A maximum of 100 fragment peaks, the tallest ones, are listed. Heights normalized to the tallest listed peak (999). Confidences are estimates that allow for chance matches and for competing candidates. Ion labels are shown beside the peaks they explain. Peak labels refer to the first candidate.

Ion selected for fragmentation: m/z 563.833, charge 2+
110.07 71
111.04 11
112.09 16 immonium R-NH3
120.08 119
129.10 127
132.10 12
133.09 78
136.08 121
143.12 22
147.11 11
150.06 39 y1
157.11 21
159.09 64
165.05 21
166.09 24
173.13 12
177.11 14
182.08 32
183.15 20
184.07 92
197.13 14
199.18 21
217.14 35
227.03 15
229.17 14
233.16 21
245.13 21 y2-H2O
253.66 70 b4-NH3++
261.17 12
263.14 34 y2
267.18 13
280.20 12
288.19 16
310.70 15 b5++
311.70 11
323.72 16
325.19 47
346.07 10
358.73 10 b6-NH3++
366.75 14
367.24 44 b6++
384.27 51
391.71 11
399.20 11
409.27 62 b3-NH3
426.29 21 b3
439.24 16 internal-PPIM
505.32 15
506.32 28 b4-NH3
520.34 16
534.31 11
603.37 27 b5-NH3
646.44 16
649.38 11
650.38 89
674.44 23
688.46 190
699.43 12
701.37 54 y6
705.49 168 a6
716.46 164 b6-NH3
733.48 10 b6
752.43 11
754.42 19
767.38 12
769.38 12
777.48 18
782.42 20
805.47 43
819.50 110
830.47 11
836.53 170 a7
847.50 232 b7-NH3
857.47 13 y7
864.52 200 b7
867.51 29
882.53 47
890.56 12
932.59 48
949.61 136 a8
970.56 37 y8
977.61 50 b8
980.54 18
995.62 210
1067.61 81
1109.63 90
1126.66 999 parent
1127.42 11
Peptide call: RLRPPIMIM [99%]
PTMs: none; Chemical formula: C50H91N15O10S2; Intensity explained: 52%; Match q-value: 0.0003; Protein: Lanosterol 14-alpha demethylase (CYP51A1, Q16850); Position in protein: 378-386; Precursor neutral mass: 1125.651 Da; Residues the ladder does not order: none

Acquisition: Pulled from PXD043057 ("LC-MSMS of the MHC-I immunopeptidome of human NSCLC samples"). Sample source (organism): Homo sapiens. Conditions of this sample: material: lung tumor tissue; clinical group: non-small cell lung carcinoma; extract: MHC class I immunoprecipitation (W6/32), eluted peptides. No digest: the peptides were measured without adding a protease. Tandem mass spectra were obtained on orbitrap.